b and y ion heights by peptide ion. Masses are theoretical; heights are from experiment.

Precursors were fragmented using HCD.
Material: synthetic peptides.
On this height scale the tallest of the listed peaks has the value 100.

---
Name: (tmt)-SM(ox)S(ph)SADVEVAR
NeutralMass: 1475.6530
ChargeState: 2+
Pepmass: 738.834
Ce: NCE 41
mz: [904.332,846.432,759.400,688.362,573.336,474.267,464.238,345.224,317.202,246.156,175.119]
abundance: [7,19,10,10,100,9,4,44,31,14,83]
annotation: ["b6","y8","y7","y6","y5","y4","b2","y3","b1","y2","y1"]

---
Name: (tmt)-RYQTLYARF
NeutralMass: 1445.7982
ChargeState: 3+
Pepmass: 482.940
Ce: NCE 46
mz: [1061.542,898.478,891.525,778.441,770.420,669.372,556.288,549.335,527.798,446.266,393.224,389.724,386.271,339.200,322.187,193.639,166.086]
abundance: [13,13,24,19,24,28,77,100,11,34,33,53,13,15,10,37,20]
annotation: ["y8","y7","b5","b4","y6","y5","y4","b2","b6 2+","b5 2+","y3","b4 2+","b1","b3 2+","y2","b1 2+","y1"]

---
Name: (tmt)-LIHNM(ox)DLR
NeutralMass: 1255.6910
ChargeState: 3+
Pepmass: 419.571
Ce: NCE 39
mz: [664.308,593.397,550.265,485.255,456.338,427.741,403.230,401.187,354.224,343.254,297.202,288.203,175.119]
abundance: [3,9,1,2,89,1,9,1,20,77,22,100,23]
annotation: ["y5","b3","y4","b6 2+","b2","b5 2+","y3","y6 2+","b4 2+","b1","b3 2+","y2","y1"]

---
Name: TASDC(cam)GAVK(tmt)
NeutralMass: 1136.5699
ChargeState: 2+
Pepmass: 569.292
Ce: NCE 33
mz: [965.492,878.460,763.433,603.403,546.381,475.344,382.220,376.276,375.151,260.124,173.092]
abundance: [28,22,40,100,34,89,21,93,5,6,44]
annotation: ["y7","y6","y5","y4","y3","y2","y5 2+","y1","b4","b3","b2"]

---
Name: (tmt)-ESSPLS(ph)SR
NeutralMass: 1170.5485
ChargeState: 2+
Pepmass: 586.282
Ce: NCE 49
mz: [743.414,630.330,533.277,446.245,359.213,262.151,175.119]
abundance: [4,3,100,44,37,22,72]
annotation: ["b5","b4","b3","b2","b1","y2","y1"]

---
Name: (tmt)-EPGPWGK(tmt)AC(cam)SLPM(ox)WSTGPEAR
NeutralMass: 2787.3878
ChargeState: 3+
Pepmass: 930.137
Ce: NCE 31
mz: [1641.882,1272.127,1215.598,1147.520,1138.561,943.489,903.432,821.445,764.903,721.387,717.353,641.371,630.321,605.853,574.264,529.273,513.287,359.213,246.156,175.119]
abundance: [8,8,85,38,8,15,15,100,46,15,15,15,8,15,8,15,8,92,31,15]
annotation: ["b11","b19 2+","y20 2+","y10","y18 2+","b13 2+","y8","b11 2+","b10 2+","b9 2+","y7","b8 2+","y6","b7 2+","y10 2+","y5","b3","b1","y2","y1"]

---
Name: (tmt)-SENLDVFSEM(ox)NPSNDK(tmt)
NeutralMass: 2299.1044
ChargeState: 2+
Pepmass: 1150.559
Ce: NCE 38
mz: [1250.610,1121.568,1034.536,903.473,887.467,789.430,788.399,692.378,673.372,605.346,560.288,491.303,446.245,376.276,317.202]
abundance: [6,7,12,10,30,74,100,4,15,14,29,11,23,81,13]
annotation: ["b9","b8","b7","y6","b6","y5","b5","y4","b4","y3","b3","y2","b2","y1","b1"]

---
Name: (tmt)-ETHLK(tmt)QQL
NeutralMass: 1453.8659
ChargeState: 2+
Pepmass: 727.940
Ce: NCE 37
mz: [1096.668,995.620,858.561,745.477,710.403,662.393,598.364,597.319,534.334,460.260,359.213]
abundance: [33,27,67,73,73,100,87,80,100,47,80]
annotation: ["y7","y6","y5","y4","b4","b7 2+","b6 2+","b3","b5 2+","b2","b1"]

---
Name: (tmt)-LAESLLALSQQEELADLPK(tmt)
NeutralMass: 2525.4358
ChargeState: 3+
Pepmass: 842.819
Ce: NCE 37
mz: [1383.804,1271.704,1255.746,1143.646,1127.687,1040.655,1014.603,927.571,885.561,856.534,772.477,743.450,701.440,630.366,586.413,543.334,473.328,414.291,376.276,343.254]
abundance: [1,1,3,3,9,26,5,54,7,35,19,34,19,11,25,6,100,3,15,4]
annotation: ["b11","y9","b10","y8","b9","b8","y7","b7","y6","b6","y5","b5","y4","b4","y3","b3","y2","b2","y1","b1"]